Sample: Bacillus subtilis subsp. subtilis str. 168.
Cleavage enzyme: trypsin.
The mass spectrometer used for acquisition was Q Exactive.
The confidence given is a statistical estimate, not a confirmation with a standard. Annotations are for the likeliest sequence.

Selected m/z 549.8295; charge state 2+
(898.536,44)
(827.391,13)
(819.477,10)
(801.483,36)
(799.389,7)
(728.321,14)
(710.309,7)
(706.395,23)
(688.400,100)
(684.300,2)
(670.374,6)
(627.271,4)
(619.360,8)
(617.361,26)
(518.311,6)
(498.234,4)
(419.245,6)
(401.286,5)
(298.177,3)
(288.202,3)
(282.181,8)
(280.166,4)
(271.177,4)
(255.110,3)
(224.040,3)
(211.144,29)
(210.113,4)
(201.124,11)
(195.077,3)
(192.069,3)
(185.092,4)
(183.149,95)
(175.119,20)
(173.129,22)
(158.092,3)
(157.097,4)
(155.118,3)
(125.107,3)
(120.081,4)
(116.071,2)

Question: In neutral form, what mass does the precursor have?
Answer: Evaluating 2 × (m/z − 1.00728) gives 1097.644 Da.

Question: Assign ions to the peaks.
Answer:
157.10 internal SP-CO
158.09 y1-NH3
173.13 a2
175.12 y1
183.15 internal PI-CO
185.09 internal SP
201.12 b2
211.14 internal PI
271.18 y2-NH3
280.17 b3-H2O
282.18 internal PIA
288.20 y2
298.18 b3
401.29 y3
617.36 y5
688.40 y6
801.48 y7
898.54 y8

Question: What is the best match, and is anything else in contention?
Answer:
1. LSPIASELLR (almost certain)

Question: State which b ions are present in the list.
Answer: b2 and b3.

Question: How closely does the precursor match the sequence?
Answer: By calculation the m/z is 549.8295, which means an error of 0.0 ppm.